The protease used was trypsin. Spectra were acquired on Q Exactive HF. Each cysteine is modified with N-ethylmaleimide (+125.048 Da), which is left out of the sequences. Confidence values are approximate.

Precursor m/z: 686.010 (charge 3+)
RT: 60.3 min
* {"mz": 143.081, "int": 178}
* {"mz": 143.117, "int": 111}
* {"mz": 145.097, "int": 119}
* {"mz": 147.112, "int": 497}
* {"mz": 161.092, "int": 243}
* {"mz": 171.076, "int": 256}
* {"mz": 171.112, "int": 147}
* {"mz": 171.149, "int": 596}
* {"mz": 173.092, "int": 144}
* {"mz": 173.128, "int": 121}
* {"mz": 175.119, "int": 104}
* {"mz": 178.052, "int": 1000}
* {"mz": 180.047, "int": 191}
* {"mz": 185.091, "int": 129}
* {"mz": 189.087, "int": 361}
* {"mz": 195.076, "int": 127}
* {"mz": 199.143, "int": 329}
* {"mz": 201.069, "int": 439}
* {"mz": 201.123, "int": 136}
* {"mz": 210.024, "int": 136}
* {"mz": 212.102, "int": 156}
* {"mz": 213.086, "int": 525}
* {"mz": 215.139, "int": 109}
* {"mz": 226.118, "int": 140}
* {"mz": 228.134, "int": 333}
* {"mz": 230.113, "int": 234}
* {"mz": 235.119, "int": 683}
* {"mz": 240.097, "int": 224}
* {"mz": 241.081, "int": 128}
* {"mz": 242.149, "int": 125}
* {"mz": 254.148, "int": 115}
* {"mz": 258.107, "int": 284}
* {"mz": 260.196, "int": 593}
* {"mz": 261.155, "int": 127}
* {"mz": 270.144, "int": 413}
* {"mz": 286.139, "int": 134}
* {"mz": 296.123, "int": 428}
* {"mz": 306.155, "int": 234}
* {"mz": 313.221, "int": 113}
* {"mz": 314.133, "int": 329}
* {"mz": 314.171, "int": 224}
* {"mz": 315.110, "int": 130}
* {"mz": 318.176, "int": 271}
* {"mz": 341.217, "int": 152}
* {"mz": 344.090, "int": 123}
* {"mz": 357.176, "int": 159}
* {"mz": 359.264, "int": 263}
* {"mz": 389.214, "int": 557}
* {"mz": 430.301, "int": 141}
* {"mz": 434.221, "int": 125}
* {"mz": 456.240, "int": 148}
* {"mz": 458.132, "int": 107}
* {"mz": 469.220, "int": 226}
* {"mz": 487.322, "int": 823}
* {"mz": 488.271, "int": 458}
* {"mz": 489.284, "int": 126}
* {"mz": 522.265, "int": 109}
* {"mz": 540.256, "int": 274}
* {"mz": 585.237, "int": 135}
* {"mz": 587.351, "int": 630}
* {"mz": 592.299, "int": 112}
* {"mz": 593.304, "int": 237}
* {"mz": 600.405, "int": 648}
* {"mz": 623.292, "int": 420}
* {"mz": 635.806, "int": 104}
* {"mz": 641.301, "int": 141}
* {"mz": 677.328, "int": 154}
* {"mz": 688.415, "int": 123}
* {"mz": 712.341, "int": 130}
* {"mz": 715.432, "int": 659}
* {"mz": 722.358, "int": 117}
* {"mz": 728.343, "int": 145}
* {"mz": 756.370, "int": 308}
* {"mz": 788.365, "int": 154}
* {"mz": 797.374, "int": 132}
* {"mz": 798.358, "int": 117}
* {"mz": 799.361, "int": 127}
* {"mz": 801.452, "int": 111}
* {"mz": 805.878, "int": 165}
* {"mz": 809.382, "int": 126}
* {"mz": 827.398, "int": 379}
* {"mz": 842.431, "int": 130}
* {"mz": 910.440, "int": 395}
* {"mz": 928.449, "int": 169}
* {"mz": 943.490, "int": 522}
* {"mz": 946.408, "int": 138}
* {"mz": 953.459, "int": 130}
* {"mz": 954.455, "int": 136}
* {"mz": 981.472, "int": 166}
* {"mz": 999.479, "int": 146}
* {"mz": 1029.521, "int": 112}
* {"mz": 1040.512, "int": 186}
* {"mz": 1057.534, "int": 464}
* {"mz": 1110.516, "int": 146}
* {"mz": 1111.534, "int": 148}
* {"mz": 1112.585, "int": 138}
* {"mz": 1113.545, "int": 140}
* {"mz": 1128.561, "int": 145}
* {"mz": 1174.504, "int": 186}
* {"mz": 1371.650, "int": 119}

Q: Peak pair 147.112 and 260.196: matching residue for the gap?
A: The gap is 113.084, which matches leucine or isoleucine (L/I), residue mass 113.084.

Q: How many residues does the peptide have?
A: It contains 19 residues.

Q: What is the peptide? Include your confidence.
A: STVPHAYATANCDLGAVLK
Confidence: 99%
Other possibilities: none

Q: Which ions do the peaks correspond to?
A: 147.112 is y(1), 260.196 is y(2), 359.264 is y(3), 430.301 is y(4), 487.322 is y(5), 600.405 is y(6), 715.432 is y(7), 943.490 is y(8), 1057.534 is y(9), 1128.561 is y(10), 189.087 is b(2), 522.265 is b(5), 593.304 is b(6), 756.370 is b(7), 827.398 is b(8), 928.449 is b(9), 999.479 is b(10), 1040.512 is y(9)-17, 1111.534 is y(10)-17, 171.076 is b(2)-18, 270.144 is b(3)-18, 910.440 is b(9)-18, 981.472 is b(10)-18, 161.092 is a(2), 228.134 is internal GAV, 242.149 is internal LGA, 286.139 is internal DLG, 306.155 is internal PHA, 341.217 is internal LGAV, 357.176 is internal DLGA, 458.132 is internal NCD, 469.220 is internal PHAY, 540.256 is internal PHAYA, 641.301 is internal PHAYAT
Apparently also in the isolation window: VVDLM(ox)AYMASKE, 2+, precursor 686.83. Ions: 199.143 is b(2), 314.171 is b(3), 434.221 is y(4), 799.361 is y(7), 1174.504 is y(10)